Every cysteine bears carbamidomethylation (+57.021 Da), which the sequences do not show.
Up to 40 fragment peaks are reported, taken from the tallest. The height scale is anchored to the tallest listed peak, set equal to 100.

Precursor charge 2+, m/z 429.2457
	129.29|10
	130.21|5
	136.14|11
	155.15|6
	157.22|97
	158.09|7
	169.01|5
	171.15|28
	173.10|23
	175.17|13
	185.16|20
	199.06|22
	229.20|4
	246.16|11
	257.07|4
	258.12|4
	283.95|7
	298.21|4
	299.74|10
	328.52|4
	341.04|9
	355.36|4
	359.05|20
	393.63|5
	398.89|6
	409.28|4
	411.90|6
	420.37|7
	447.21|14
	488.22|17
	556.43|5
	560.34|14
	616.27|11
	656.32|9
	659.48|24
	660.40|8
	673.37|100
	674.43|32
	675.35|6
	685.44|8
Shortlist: {"AIGQELAR": 0.99}
Chemical formula: C36H64N12O12 | Matched intensity: 57% | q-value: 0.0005 | Protein: Amidophosphoribosyltransferase (purF, A0A1S1P706) | Species: Methylorubrum extorquens | Observed mass: 856.477 Da | Order taken from the database: none
Fragment assignments:
m/z 157.22: a2
m/z 175.17: y1
m/z 185.16: b2
m/z 229.20: y2-NH3
m/z 246.16: y2
m/z 359.05: y3
m/z 393.63: y7++
m/z 420.37: parent-H2O++
m/z 488.22: y4
m/z 616.27: y5
m/z 656.32: y6-NH3
m/z 673.37: y6
m/z 674.43: y6 13C

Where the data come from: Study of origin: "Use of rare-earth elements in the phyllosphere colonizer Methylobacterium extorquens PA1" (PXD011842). This sample is of Methylorubrum extorquens PA1 origin. The protein sample was treated with trypsin for digestion. Fragmentation: HCD; instrument: Orbitrap Fusion. Fragment m/z values are accurate only to about 0.5.